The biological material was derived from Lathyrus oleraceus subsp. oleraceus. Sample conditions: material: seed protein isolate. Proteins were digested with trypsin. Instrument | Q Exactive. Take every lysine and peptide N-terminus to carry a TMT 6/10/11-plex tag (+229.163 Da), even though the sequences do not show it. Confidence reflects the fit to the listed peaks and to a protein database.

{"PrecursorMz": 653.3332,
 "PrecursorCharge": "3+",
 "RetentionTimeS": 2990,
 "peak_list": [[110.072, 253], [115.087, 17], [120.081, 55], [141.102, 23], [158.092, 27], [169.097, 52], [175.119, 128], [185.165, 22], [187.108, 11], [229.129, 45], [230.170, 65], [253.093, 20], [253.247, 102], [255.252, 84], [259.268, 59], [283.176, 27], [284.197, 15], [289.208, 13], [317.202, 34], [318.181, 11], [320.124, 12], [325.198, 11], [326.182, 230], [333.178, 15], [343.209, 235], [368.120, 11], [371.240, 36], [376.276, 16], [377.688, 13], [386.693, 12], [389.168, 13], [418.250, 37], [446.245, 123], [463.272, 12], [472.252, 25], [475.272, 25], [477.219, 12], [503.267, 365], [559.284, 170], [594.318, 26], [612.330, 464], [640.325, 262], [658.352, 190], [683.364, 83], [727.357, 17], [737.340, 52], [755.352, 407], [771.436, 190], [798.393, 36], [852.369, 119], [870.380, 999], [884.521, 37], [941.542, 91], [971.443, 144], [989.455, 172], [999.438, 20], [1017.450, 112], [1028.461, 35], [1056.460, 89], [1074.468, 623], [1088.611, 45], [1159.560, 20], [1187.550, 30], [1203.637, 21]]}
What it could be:
* SEGHDDFGLLVSEPAR (prob. 99%)
Modified residues: only the fixed ones
Chemical formula: C82[13C]4H133N22[15N]O29
Error: +1.7 ppm
Bonds covered: 14 of 15
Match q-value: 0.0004
Measured neutral mass: 1956.978 Da
Stretches of unproven order: P14-A15
What each peak is: 110.072: immonium H; 120.081: immonium F; 141.102: internal PA-CO; 158.092: y1-NH3; 169.097: internal PA; 175.119: y1; 187.108: internal VS; 229.129: y2-NH3; 230.170: tag ion; 253.093: internal HD; 284.197: internal GLL; 289.208: a1; 317.202: b1; 318.181: internal FGL; 320.124: internal DFG; 325.198: y3-H2O; 326.182: y3-NH3; 343.209: y3; 368.120: internal HDD; 418.250: a2; 446.245: b2; 472.252: y4; 475.272: a3; 503.267: b3; 559.284: y5; 612.330: a4; 640.325: b4; 658.352: y6; 727.357: a5; 737.340: b5-H2O; 755.352: b5; 771.436: y7; 852.369: b6-H2O; 870.380: b6; 884.521: y8; 941.542: y9; 989.455: a7; 999.438: b7-H2O; 1017.450: b7; 1056.460: b8-H2O; 1074.468: b8; 1088.611: y10; 1159.560: a9; 1187.550: b9; 1203.637: y11